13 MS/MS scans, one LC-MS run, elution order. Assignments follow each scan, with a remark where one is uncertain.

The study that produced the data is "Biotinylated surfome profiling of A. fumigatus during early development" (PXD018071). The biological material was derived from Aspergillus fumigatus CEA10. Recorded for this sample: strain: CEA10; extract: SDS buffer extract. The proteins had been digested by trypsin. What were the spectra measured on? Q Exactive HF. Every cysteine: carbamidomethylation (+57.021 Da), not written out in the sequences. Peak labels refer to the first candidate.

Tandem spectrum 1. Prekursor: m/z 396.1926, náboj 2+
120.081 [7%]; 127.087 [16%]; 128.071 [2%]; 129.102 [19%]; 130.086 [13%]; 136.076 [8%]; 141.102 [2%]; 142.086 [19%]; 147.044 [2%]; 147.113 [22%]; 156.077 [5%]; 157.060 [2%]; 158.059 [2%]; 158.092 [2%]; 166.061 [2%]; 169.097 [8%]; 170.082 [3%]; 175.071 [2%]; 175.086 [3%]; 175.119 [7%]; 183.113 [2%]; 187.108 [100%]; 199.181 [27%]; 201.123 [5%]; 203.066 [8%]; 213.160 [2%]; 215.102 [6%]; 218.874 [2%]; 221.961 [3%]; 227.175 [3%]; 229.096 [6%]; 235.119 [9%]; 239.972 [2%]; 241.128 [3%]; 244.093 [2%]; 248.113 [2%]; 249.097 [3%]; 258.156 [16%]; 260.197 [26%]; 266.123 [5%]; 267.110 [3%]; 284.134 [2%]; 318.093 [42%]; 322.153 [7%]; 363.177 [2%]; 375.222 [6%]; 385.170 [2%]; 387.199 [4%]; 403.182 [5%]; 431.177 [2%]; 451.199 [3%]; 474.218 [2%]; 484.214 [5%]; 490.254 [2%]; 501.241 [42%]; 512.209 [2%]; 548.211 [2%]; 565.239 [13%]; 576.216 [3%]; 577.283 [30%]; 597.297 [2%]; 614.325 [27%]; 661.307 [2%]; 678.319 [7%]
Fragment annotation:
129.102 → y1-H2O
130.086 → y1-NH3
147.113 → y1
187.108 → a2
215.102 → b2
260.197 → y2
318.093 → int. SDD
375.222 → y3
431.177 → int. SDDI
490.254 → y4
577.283 → y5
Proposed peptide: DVSDDIK
Conf.: 80%

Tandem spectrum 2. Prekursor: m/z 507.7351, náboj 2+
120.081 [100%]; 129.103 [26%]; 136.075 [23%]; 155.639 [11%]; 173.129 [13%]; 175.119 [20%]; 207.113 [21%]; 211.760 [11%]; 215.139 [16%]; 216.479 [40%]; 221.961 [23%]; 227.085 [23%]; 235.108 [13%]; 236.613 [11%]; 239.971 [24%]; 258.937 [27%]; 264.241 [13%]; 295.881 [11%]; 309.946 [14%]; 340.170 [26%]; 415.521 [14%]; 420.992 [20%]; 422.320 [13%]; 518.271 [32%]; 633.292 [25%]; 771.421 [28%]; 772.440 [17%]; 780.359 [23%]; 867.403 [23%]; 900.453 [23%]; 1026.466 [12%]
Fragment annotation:
120.081 → imm(F)
175.119 → y1
207.113 → a2
235.108 → b2
518.271 → y5
633.292 → y6
780.359 → y7
867.403 → y8
Proposed peptide: FSFDQGASR
Conf.: 90%
Modifications: none
Precursor mass error: -1.0 ppm
Protein match: Enoyl reductase (ER) domain-containing protein (KXV57_009484, A0A229WBZ0)
Species: Aspergillus fumigatus

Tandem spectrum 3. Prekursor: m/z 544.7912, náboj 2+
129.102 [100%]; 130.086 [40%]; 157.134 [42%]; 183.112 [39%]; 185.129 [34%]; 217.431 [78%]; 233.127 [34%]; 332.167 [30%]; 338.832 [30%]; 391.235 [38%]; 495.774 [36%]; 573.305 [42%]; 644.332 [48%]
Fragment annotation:
129.102 → y1-H2O
130.086 → y1-NH3
157.134 → a2
185.129 → b2
332.167 → b3
573.305 → b6
644.332 → y8
Proposed peptide: AIM(ox)LAGGPGTGK
Conf.: 85%
Modifications: oxidation on M3
Precursor mass error: -1.6 ppm
Protein match: RuvB-like helicase 1 (rvb1, Q4WPW8)
Species: Aspergillus fumigatus

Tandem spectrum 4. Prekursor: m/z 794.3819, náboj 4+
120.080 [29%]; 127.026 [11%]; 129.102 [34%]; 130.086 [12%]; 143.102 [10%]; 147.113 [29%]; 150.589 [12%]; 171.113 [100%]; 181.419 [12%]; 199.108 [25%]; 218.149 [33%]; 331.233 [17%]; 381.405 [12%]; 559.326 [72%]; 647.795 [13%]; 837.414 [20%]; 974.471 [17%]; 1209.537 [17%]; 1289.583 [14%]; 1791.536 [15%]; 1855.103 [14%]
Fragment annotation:
120.080 → imm(F)
129.102 → y1-H2O
130.086 → y1-NH3
147.113 → y1
171.113 → a2
199.108 → b2
218.149 → y2
331.233 → y3
559.326 → y5
837.414 → y7
974.471 → y8
Proposed peptide: TPPTSEDVRIDAGFVAGDDVSAHYDPMIAK
Conf.: 60%

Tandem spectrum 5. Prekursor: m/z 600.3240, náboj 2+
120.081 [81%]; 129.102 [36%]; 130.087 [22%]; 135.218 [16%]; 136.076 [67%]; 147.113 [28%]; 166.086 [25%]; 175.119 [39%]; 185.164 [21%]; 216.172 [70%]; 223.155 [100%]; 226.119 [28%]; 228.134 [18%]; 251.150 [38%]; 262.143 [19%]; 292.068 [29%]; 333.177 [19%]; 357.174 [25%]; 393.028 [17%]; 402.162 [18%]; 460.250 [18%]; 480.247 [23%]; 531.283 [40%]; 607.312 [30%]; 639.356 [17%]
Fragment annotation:
120.081 → imm(F)
129.102 → y1-H2O
130.087 → y1-NH3
147.113 → y1
223.155 → a2
228.134 → int. VQ
251.150 → b2
262.143 → y2
333.177 → y3
480.247 → y4
607.312 → b5
Proposed peptide: HIEVQIFADK
Conf.: 95%
Modifications: none
Precursor mass error: -1.0 ppm
Protein match: 3-methylcrotonyl-CoA carboxylase subunit alpha (MccA) (KXV57_004123, A0A9P8NIW8)
Species: Aspergillus fumigatus

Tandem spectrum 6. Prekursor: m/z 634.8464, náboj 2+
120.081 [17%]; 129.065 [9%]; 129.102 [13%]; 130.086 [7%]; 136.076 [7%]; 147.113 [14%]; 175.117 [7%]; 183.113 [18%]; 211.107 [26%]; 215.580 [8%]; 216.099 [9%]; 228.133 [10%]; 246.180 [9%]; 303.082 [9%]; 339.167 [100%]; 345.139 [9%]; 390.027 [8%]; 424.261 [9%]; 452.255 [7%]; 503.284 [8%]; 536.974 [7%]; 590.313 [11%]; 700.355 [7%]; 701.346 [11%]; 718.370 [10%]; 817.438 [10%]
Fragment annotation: nothing assigned
Proposed peptide: unknown

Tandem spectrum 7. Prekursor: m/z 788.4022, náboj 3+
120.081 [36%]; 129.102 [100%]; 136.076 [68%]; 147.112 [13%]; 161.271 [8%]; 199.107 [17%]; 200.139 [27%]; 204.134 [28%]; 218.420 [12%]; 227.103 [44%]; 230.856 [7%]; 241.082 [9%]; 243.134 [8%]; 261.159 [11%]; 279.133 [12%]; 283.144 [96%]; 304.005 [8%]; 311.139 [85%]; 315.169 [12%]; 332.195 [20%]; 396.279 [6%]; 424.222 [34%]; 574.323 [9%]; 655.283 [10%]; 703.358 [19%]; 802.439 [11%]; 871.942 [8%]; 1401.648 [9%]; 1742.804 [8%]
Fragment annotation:
120.081 → imm(F)
129.102 → y1-H2O
136.076 → imm(Y)
147.112 → y1
199.107 → int. PE-CO
200.139 → int. AK
204.134 → y2
227.103 → int. PE
243.134 → int. EI
261.159 → int. FL
283.144 → a2
311.139 → b2
315.169 → y3-NH3
332.195 → y3
424.222 → b3
574.323 → y5
703.358 → y6
802.439 → y7
1401.648 → y12
Proposed peptide: YFLAKPEIGEEFHVELEQGK
Conf.: 90%
Modifications: none
Precursor mass error: +0.1 ppm
Protein match: Pyruvate carboxylase (KXV57_001557, A0A8H4IDC9)
Species: Aspergillus fumigatus

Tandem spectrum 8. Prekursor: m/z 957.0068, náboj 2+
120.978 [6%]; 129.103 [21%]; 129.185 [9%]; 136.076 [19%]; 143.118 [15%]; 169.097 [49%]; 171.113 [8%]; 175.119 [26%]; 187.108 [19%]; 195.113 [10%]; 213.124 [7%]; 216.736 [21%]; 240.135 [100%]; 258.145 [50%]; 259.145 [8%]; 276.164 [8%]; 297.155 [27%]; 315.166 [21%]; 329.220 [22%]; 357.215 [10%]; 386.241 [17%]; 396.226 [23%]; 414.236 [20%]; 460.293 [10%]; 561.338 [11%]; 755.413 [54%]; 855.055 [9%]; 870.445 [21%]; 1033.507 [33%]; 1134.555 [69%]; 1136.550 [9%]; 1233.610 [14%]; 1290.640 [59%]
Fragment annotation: nothing assigned
Proposed peptide: none found

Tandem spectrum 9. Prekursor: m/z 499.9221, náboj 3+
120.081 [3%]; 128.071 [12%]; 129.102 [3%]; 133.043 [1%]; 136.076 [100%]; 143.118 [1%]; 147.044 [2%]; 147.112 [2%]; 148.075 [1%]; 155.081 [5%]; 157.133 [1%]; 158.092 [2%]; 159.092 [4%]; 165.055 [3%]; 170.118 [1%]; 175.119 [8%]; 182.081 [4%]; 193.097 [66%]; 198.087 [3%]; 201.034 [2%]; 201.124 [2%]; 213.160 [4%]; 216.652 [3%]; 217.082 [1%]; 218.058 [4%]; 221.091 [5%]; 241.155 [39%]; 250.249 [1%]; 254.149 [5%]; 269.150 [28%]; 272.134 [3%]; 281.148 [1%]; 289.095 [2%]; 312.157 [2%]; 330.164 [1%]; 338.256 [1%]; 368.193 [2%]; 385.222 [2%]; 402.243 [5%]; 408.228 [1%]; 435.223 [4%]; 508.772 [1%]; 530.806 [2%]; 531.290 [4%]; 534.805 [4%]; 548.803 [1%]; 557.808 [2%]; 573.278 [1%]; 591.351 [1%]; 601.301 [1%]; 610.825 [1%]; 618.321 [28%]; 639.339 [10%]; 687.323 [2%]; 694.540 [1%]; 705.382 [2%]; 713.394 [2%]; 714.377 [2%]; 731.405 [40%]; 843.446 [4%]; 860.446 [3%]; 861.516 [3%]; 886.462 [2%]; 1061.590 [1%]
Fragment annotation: nothing assigned
Proposed peptide: no reliable match

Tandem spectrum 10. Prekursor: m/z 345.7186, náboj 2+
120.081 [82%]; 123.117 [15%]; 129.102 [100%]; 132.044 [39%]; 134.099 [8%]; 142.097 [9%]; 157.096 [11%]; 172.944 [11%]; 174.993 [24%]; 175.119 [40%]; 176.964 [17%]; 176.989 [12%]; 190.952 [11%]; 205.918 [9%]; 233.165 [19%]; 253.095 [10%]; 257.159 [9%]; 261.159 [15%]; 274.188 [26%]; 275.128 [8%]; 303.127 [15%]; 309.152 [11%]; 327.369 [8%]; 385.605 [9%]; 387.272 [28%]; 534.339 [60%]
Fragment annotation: nothing assigned
Proposed peptide: no peptide assigned

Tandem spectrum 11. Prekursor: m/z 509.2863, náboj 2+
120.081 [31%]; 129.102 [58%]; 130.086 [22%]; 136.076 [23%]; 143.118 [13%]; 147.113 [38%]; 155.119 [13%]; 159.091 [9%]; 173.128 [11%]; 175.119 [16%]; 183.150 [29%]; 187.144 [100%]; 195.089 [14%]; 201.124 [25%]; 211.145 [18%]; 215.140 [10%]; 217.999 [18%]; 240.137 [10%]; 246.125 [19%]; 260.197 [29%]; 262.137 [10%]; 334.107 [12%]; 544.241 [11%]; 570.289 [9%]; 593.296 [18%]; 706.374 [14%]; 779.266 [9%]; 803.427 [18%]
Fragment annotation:
129.102 → y1-H2O
130.086 → y1-NH3
147.113 → y1
173.128 → int. LS-CO
183.150 → int. IP-CO
187.144 → a2
201.124 → int. LS
211.145 → int. IP
215.140 → b2
260.197 → y2
334.107 → int. SMD
544.241 → int. PLSMD
593.296 → y5
706.374 → y6
803.427 → y7
Proposed peptide: TIPLSMDLK
Conf.: 90%
Modifications: none
Precursor mass error: +0.4 ppm
Protein match: Exportin-1 (XPO1, A0A9P8N8Y9)
Species: Aspergillus fumigatus

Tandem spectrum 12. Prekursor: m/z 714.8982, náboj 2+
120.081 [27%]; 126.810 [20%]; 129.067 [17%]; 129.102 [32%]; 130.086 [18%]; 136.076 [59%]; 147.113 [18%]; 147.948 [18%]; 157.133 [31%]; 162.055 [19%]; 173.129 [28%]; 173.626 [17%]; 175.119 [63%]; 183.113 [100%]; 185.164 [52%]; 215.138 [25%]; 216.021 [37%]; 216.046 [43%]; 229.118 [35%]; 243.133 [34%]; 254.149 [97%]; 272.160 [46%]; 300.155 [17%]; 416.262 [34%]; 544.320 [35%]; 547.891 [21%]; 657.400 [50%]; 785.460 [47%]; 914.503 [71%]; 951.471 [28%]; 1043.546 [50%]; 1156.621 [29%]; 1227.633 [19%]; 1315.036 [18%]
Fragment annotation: nothing assigned
Proposed peptide: unassigned

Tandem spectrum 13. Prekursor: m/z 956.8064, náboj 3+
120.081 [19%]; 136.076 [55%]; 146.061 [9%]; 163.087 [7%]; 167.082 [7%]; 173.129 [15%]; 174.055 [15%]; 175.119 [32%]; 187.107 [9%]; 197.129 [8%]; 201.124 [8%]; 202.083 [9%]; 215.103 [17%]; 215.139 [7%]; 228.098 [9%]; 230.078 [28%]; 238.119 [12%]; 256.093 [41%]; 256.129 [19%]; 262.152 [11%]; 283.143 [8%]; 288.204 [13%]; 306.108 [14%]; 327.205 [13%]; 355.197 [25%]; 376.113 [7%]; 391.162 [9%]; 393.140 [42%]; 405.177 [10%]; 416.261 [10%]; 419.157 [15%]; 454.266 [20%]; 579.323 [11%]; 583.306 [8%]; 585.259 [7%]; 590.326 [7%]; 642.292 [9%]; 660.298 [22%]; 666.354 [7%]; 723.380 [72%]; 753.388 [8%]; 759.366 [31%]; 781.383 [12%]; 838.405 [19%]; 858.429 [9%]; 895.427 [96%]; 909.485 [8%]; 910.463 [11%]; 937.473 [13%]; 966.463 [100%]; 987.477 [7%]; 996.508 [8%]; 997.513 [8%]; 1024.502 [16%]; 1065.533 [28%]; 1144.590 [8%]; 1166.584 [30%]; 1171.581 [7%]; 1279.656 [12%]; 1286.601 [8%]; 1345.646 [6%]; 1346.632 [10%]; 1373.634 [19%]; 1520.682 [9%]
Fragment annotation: nothing assigned
Proposed peptide: no peptide assigned
Part of the spectrum fits: VDWPSAVVEGGSSGSGLLTVAGDGSYQLR (3+), giving y1 175.119, b2 215.103, y2 288.204, y3 416.261, y4 579.323, y5 666.354, y6 723.380, y7 838.405, y8 895.427, y9 966.463, y10 1065.533, y11 1166.584, y12 1279.656